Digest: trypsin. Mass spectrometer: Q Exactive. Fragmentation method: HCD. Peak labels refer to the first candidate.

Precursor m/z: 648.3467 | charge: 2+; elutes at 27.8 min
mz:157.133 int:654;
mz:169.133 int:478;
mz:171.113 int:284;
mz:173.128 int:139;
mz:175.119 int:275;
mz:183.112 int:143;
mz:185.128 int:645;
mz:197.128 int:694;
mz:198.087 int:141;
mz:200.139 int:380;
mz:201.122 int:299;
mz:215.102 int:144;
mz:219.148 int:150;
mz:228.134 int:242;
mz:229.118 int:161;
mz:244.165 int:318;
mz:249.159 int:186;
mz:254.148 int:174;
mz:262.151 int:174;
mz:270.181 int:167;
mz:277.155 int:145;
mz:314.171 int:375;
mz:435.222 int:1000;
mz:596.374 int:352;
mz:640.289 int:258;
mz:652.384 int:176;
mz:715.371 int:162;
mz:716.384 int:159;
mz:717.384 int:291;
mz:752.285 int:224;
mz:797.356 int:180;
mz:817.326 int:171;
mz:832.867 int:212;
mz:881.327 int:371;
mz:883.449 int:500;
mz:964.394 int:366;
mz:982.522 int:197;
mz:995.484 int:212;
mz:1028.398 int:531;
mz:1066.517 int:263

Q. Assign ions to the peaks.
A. 157.13 (a2); 185.13 (b2); 244.17 (y2); 314.17 (b3); 596.37 (y6); 883.45 (y9); 982.52 (y10)

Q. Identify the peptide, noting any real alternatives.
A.
* ALEVGDDPAALPK [99%]

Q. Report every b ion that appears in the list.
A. b2 and b3.

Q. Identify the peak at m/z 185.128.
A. m/z 185.128: b2, the first 2 residues (AL), charge 1+.